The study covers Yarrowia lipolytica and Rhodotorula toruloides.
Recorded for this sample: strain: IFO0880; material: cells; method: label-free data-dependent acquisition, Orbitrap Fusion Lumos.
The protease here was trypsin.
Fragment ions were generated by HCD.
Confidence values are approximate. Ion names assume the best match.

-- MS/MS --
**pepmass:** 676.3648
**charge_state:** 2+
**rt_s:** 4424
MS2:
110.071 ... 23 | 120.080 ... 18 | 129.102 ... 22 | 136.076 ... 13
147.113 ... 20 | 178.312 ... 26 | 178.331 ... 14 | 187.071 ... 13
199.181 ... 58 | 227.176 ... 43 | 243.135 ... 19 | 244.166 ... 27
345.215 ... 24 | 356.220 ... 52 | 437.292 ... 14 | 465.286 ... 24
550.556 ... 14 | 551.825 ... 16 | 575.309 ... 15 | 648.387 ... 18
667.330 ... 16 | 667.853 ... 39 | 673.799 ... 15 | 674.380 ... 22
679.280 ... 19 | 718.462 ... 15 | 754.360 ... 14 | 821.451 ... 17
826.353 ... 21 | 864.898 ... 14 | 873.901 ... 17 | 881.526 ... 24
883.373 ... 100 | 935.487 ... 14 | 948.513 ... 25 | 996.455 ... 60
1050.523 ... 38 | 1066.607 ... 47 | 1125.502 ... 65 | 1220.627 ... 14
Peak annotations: 147.113 y1 +K; 244.166 y2 +P; 345.215 y3 +T; 718.462 y6 +FLL; 881.526 y7 +Y; 1066.607 y9 +GQ; 187.071 b2 +AD; 129.102 y1-18; 667.853 parent-17(2+); 120.080 immonium F; 136.076 immonium Y
Shortlist:
1. ADVGQYFLLTPK [confident, 99%]
Mods: none
Formula: C64H98N14O18
Calculated monoisotopic mass: 1350.7184 Da
Explained intensity: 25%
Backbone bonds with an ion: 7 of 11
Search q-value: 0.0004
Precursor neutral mass: 1350.715 Da